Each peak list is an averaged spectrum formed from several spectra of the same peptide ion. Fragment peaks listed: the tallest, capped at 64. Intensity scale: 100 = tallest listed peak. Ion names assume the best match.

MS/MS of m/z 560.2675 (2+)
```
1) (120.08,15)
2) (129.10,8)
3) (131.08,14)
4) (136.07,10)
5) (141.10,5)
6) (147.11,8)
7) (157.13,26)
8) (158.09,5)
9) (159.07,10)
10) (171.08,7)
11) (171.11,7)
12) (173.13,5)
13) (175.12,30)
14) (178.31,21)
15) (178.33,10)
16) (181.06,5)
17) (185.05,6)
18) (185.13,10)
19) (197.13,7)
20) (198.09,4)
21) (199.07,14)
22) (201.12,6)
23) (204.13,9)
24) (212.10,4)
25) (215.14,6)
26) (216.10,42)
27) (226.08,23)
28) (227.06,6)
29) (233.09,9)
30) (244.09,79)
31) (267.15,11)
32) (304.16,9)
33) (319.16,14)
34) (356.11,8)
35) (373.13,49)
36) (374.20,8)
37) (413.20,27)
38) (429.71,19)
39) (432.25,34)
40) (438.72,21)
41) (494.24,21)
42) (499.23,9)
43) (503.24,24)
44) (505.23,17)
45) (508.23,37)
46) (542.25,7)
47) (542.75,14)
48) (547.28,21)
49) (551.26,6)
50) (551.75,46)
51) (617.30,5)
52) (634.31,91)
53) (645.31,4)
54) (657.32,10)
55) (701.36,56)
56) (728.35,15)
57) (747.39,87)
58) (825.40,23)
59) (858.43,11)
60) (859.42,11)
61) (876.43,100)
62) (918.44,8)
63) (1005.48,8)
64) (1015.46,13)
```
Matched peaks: y7 = 876.43, y5 = 634.31, y6 = 747.39, b2 = 244.09, b3 = 373.13, precursor-NH3++ = 551.75, a2 = 216.10, y3 = 432.25, y1 = 175.12, y8++ = 503.24, b2-H2O = 226.08, y8-H2O++ = 494.24, y7++ = 438.72, y4 = 547.28, y7-H2O++ = 429.71, y2 = 304.16, y8 = 1005.48, y6++ = 374.20, b3-NH3 = 356.11, precursor-H2O++ = 551.26, int(LS) = 201.12, b2-NH3 = 227.06, int(LS-CO) = 173.13, y1-NH3 = 158.09
Peptide call: NEELSDKER
Conf.: near certain
Modifications: none
Chemical formula: C44H74N14O20
Share of listed intensity explained: 59%
Bond coverage: 8 of 8
From protein: Chaperone protein ClpB (clpB, P63284)
Location: 445-453
Organism: Escherichia coli

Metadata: This sample is of Escherichia coli origin. The fragmentation method was HCD.